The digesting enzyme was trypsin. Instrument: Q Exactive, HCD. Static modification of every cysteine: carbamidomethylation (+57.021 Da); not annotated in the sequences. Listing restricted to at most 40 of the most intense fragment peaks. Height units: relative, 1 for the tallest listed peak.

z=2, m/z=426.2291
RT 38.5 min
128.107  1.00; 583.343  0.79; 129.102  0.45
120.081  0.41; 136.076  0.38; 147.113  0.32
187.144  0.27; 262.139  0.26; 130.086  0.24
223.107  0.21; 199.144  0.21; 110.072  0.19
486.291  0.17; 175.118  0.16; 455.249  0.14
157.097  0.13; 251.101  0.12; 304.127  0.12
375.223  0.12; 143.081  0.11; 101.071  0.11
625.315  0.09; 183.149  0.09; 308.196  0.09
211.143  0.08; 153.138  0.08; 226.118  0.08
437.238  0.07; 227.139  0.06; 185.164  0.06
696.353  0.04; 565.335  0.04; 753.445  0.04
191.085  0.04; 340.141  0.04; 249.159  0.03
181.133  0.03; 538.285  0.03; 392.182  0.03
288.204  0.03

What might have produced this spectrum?
* VVDYIDK	99%

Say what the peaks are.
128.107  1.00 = ?; 583.343  0.79 = ?; 129.102  0.45 = y1-H2O
120.081  0.41 = ?; 136.076  0.38 = imm. Y; 147.113  0.32 = y1
187.144  0.27 = ?; 262.139  0.26 = y2; 130.086  0.24 = y1-NH3
223.107  0.21 = ?; 199.144  0.21 = b2; 110.072  0.19 = ?
486.291  0.17 = ?; 175.118  0.16 = ?; 455.249  0.14 = ?
157.097  0.13 = ?; 251.101  0.12 = ?; 304.127  0.12 = ?
375.223  0.12 = y3; 143.081  0.11 = ?; 101.071  0.11 = ?
625.315  0.09 = ?; 183.149  0.09 = ?; 308.196  0.09 = ?
211.143  0.08 = ?; 153.138  0.08 = ?; 226.118  0.08 = ?
437.238  0.07 = ?; 227.139  0.06 = ?; 185.164  0.06 = ?
696.353  0.04 = ?; 565.335  0.04 = ?; 753.445  0.04 = ?
191.085  0.04 = ?; 340.141  0.04 = ?; 249.159  0.03 = ?
181.133  0.03 = b2-H2O; 538.285  0.03 = y4; 392.182  0.03 = int. DYI
288.204  0.03 = ?

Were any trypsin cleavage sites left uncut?
It has none.